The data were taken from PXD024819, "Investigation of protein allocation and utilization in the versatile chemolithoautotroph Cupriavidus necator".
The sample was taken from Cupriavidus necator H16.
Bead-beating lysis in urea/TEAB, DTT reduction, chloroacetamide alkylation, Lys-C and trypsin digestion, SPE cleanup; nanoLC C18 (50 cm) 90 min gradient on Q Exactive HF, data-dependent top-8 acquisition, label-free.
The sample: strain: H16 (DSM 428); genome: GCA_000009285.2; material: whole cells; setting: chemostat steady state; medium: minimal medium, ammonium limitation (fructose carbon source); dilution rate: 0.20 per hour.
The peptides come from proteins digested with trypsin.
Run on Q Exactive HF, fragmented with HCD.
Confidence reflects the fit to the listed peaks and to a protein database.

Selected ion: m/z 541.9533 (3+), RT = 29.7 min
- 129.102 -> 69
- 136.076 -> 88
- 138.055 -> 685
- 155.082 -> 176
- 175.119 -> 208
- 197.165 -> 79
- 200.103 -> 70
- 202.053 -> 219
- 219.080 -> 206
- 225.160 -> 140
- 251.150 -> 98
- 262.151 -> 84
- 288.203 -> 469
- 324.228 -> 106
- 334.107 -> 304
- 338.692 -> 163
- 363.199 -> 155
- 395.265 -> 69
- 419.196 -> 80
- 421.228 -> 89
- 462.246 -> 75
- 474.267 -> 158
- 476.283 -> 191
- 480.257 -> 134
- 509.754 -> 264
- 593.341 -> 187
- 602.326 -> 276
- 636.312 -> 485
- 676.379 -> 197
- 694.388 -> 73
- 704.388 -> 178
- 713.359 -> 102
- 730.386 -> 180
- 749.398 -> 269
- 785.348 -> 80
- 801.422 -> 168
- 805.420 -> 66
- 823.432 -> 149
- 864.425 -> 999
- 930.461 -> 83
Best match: HLGATLTEAQQADLR
Probability correct: 0.99
Mods: none
Formula: C68H114N22O24
Explained intensity: 35%
Cleavages seen: 10 of 14
From protein: Aminoglycoside phosphotransferase (H16_A0510, Q0KEB1)
Taxon: Cupriavidus necator
Precursor neutral mass: 1622.838 Da
Fragment matches: y1 at 175.119 | y2 at 288.203 | y4 at 474.267 | y5 at 602.326 | y6 at 730.386 | y7 at 801.422 | y8 at 930.461 | b2 at 251.150 | b5 at 480.257 | b6 at 593.341 | b7 at 694.388 | b8 at 823.432 | y6-NH3 at 713.359 | b5-H2O at 462.246 | b7-H2O at 676.379 | b7-H2O++ at 338.692 | b8-H2O at 805.420
Probable second peptide in the scan: AM(ox)DLC(cam)LTSR, charge 2, m/z 541.75; its peaks: b2 at 219.080 | y2 at 262.151 | b3 at 334.107 | y3 at 363.199 | y4 at 476.283 | y5 at 636.312 | y6 at 749.398 | y7 at 864.425